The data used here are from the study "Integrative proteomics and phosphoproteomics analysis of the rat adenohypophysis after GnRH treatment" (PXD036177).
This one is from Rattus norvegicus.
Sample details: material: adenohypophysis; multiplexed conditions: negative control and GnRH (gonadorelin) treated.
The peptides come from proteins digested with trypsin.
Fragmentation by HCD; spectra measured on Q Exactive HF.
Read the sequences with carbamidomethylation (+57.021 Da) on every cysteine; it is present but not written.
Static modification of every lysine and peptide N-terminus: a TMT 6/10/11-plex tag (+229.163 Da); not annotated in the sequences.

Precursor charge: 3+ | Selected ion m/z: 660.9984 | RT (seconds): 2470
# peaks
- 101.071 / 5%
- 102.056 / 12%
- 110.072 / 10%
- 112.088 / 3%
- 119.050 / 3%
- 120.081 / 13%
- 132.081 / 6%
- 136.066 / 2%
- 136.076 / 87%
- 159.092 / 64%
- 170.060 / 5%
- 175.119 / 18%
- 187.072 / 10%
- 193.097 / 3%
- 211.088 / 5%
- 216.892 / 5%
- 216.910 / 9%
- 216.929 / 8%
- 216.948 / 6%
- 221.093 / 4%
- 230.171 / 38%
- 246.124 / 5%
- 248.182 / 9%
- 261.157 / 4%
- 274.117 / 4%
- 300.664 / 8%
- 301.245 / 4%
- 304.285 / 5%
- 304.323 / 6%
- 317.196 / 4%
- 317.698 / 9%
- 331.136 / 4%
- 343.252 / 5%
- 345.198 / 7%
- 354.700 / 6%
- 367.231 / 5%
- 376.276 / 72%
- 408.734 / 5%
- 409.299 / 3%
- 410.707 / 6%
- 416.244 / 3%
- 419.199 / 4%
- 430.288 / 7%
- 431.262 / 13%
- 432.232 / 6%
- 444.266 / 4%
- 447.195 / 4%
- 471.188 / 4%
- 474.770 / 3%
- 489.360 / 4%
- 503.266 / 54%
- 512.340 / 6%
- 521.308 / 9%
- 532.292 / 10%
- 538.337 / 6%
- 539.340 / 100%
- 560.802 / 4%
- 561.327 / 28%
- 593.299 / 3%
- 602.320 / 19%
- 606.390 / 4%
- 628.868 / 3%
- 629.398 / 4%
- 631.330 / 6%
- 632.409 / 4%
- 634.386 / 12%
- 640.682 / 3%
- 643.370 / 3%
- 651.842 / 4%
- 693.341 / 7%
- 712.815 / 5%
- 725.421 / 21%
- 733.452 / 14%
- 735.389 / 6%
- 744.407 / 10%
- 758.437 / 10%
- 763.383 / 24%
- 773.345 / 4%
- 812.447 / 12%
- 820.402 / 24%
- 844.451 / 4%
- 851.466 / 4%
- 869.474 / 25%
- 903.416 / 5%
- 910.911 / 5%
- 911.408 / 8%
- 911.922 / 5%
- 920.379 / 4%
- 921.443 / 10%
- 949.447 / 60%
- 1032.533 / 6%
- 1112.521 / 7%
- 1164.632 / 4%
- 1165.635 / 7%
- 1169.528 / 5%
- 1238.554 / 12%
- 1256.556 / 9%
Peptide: DSAPYGEYGSWYK - very high, 99%
Chemical formula: C87[13C]8H131N17[15N]2O27; Monoisotopic mass: 1979.9671 Da; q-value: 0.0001; Source protein: Kinesin light chain (Klc2, A0A8I5Y868); Location: 497-509; Observed mass: 1979.973 Da; Residues whose order the peaks leave open: P4-Y5
Matched peaks: y1+ at 376.276; y2+ at 539.340; y3+ at 725.421; y4+ at 812.447; y5+ at 869.474; y6+ at 1032.533; b1+ at 345.198; b2+ at 432.232; b3+ at 503.266; b5+ at 763.383; b6+ at 820.402; b7+ at 949.447; b8+ at 1112.521; b9+ at 1169.528; b10+ at 1256.556; y3-NH3++ at 354.700; y5-H2O+ at 851.466; b10-H2O+ at 1238.554; a5+ at 735.389; internal GE at 187.072; internal YG-CO at 193.097; internal YG at 221.093; internal SW-CO at 246.124; internal SW at 274.117; imm E at 102.056; imm Y at 136.076; imm W at 159.092; intact tag at 230.171